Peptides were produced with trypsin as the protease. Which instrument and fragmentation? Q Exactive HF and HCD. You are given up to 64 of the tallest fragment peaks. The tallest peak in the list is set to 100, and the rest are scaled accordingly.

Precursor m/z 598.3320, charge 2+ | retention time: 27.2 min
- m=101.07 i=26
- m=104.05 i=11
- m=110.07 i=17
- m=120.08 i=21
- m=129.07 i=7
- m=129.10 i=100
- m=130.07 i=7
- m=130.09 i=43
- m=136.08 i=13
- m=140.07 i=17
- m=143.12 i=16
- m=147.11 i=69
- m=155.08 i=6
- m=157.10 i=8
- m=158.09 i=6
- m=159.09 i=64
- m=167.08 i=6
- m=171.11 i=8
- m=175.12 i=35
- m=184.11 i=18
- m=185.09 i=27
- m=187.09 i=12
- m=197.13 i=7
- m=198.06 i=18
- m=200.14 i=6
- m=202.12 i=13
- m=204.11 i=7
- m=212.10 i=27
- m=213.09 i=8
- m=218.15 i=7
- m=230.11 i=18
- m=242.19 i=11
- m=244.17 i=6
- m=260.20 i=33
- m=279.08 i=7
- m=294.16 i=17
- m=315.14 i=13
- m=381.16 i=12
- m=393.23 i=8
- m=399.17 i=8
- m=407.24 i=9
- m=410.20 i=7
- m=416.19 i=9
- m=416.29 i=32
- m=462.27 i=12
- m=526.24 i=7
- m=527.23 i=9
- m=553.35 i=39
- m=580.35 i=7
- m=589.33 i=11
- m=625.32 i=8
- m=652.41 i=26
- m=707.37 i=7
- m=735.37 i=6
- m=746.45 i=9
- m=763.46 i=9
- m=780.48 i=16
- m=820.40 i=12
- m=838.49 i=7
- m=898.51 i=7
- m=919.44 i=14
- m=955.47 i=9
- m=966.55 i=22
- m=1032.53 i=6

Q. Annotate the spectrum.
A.
147.11	y1+ +K
260.20	y2+ +L
416.29	y4+ +GV
553.35	y5+ +H
652.41	y6+ +V
780.48	y7+ +Q
966.55	y8+ +W
230.11	b2+ +QT
416.19	b3+ +W
129.10	y1-H2O+
130.09	y1-NH3+
242.19	y2-H2O+
212.10	b2-H2O+
213.09	b2-NH3+
399.17	b3-NH3+
526.24	b4-H2O+
410.20	b7-H2O++
919.44	b8-NH3+
1032.53	b9-NH3+
101.07	a1+
202.12	a2+
589.33	parent-H2O++
157.10	int(GV)
294.16	int(VHG)
315.14	int(WQ)
393.23	int(VHGV)
110.07	immonium H
159.09	immonium W

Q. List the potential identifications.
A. QTWQVHGVLK (99%)

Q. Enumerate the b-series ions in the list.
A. b2 and b3.

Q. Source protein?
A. Flavodoxin-like domain-containing protein (PCOR1329_LOCUS26939, A0ABN9S8C9, Prorocentrum cordatum), residues 479 to 488 (shared; other genes: 2).